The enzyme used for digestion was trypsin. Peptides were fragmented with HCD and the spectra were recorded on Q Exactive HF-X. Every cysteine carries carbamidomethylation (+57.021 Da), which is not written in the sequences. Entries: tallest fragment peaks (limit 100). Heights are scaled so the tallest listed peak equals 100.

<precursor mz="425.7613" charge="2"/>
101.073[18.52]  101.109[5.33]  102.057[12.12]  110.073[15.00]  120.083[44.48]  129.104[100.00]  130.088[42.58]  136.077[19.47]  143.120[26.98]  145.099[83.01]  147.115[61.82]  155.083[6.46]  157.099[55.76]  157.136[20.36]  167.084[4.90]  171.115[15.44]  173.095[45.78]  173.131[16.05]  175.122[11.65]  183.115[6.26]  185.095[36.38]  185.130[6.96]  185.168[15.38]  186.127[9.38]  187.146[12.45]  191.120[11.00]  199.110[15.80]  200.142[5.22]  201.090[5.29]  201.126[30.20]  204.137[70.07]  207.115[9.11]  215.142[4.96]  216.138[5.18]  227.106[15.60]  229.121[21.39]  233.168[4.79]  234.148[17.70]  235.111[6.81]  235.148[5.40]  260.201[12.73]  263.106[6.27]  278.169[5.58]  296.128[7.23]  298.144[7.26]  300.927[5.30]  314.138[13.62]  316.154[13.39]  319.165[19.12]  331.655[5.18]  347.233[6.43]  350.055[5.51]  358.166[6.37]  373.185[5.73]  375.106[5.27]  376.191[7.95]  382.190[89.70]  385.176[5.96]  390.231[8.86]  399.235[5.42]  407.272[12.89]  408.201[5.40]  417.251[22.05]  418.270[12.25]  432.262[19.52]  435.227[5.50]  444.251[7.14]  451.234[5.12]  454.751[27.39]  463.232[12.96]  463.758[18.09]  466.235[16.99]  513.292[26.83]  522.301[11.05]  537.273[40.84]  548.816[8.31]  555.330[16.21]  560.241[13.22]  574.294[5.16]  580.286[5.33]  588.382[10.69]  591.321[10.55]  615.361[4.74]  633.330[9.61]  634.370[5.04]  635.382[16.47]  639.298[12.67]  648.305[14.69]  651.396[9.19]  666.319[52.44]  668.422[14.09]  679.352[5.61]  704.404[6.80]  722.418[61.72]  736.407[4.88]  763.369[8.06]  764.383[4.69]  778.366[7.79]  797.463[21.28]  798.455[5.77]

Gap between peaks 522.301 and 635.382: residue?
The observed gap, 113.081, agrees with the residue mass of leucine or isoleucine (L/I), 113.084.

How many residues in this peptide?
Residue count: 7.

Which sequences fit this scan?
KSIDFIK - 0.99

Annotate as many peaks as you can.
129.104: y1-H2O, 147.115: y1, 722.418: y6, 120.083: imm(F), 130.088: y1-NH3, 417.251: precursor-NH3++, 635.382: y5, 199.110: b2-NH3, 407.272: y3, 260.201: y2, 522.301: y4, 591.321: b5, 444.251: b4, 704.404: b6, 101.109: a1, 216.138: b2, 574.294: b5-NH3

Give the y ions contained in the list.
y1, y2, y3, y4, y5 and y6.

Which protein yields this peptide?
NH(3)-dependent NAD(+) synthetase (nadE, A0AAW9K926, Carnobacterium maltaromaticum), residues 26 to 32; the same sequence is also encoded elsewhere (other genes: 1).